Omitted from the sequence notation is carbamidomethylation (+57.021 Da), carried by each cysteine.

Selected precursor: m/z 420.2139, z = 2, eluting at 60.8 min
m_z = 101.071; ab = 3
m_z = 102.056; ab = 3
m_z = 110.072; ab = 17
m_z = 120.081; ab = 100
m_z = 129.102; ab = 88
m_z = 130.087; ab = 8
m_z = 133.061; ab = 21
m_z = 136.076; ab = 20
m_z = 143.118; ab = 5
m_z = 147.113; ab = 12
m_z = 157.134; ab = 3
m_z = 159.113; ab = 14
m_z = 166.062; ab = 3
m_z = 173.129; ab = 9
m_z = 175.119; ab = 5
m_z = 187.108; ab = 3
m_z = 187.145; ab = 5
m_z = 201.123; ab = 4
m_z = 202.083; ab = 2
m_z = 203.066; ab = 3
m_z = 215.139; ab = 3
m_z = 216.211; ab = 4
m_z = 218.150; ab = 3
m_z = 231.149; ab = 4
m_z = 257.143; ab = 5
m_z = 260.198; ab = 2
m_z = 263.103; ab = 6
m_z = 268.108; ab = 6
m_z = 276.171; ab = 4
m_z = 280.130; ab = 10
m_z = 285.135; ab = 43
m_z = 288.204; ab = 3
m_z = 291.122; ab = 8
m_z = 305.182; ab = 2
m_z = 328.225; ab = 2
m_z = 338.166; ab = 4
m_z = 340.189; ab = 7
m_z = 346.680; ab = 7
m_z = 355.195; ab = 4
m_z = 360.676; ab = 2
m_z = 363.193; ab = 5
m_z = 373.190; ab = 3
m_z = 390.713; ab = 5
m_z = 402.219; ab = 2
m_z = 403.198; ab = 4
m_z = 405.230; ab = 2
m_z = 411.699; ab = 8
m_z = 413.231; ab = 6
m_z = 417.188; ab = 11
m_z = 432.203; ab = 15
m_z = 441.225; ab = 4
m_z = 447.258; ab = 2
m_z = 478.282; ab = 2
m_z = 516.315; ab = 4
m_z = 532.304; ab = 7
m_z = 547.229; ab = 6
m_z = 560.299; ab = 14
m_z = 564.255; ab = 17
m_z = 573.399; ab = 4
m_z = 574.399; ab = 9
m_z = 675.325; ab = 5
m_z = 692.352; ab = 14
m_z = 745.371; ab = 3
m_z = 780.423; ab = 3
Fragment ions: y1 = 175.119 | y2 = 276.171 | b4 = 417.188 | b5 = 564.255 | y3-H2O = 405.230 | b5-NH3 = 547.229 | p-NH3++ = 411.699 | imm F = 120.081
Best match: CGKAFTR - 0.45; FDTISEK - 0.15
More than one sequence is compatible with the scan.

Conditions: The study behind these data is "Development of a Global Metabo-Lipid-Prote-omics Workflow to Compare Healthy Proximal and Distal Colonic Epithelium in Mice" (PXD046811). Sample organism: Mus musculus. Conditions of this sample: genotype: wild type; health: healthy. For digestion, trypsin was used. The peptide ions were fragmented by HCD; the mass spectrometer was Q Exactive HF-X.